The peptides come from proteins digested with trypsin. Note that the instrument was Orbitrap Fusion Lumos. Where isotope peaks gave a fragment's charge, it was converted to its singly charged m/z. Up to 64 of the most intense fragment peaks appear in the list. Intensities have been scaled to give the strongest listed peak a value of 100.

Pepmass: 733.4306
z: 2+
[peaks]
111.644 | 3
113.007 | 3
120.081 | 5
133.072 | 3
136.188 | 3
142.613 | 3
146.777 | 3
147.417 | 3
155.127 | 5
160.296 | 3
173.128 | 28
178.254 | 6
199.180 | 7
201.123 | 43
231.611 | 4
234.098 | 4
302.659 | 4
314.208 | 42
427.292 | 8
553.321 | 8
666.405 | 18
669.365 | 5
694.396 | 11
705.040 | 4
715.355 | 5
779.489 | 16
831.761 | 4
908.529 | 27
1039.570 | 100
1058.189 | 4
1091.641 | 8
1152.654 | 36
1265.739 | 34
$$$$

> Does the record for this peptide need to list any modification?
Yes, modified as follows: a heavy SILAC label on K13.

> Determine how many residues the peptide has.
Peptide length = 13 residues.

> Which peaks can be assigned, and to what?
155.127 = y1, 553.321 = y5, 666.405 = y6, 779.489 = y7, 908.529 = y8, 1039.570 = y9, 1152.654 = y10, 1265.739 = y11, 201.123 = b2, 314.208 = b3, 427.292 = b4, 669.365 = b6-H2O, 173.128 = a2

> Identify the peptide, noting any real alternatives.
TVLIMELINNVAK(+8.01) (99%)

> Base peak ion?
The peak at m/z 1039.570 belongs to y9, i.e. the last 9 residues (MELINNVAK), charge 1+.

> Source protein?
ATP synthase F(1) complex subunit beta, mitochondrial (ATP5F1B, P06576), residues 213 to 225.

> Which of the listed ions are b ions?
b2, b3 and b4.

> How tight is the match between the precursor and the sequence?
We calculate m/z 733.4305, so the error is +0.1 ppm.